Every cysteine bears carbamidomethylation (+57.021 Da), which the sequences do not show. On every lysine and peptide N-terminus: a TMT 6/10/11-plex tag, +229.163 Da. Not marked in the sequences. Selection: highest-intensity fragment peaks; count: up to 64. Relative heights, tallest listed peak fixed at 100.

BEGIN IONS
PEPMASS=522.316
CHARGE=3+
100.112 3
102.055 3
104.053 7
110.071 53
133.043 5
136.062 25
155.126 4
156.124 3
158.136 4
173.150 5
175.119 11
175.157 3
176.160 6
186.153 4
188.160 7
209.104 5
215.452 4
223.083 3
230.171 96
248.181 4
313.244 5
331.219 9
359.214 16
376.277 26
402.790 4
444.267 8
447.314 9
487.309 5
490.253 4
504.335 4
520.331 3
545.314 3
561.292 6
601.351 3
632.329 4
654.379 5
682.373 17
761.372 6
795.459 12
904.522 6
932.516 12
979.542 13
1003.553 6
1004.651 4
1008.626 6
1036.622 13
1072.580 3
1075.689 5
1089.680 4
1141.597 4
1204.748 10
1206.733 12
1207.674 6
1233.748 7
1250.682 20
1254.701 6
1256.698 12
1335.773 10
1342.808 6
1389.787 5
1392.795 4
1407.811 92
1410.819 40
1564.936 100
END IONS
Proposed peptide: EMAAEKAK
ID confidence: 0.90
PTMs: only the fixed ones
Elemental formula: C60[13C]12H124N13[15N]3O19S
Monoisotopic mass: 1563.9263 Da
Cleavages seen: 7 of 7
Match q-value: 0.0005
Residues whose order the peaks leave open: none
Assignments:
mz,ion
376.277,y1
447.314,y2
402.790,y3(2+)
1004.651,y5
1075.689,y6
1206.733,y7
359.214,b1
490.253,b2
561.292,b3
632.329,b4
761.372,b5
331.219,a1
1564.936,p
102.055,immonium E
104.053,immonium M
230.171,intact tag

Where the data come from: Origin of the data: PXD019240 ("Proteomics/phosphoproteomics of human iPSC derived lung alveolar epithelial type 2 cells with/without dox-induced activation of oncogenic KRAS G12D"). The sample originates from Homo sapiens. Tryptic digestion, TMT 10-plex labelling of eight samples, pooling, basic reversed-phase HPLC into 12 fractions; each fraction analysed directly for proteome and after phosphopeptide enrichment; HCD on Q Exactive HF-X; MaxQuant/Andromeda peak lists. The sample: strain: iPSC line with NKX2-1 GFP and SFTPC tdTomato reporters; material: iPSC-derived alveolar epithelial type 2 cells; genotype: doxycycline-inducible KRAS G12D in AAVS1; extract: whole proteome; tmt mix: doxycycline vs vehicle. The protein sample was treated with trypsin for digestion. Data acquired on Q Exactive HF-X. Note that fragments of known charge are reported as if singly charged.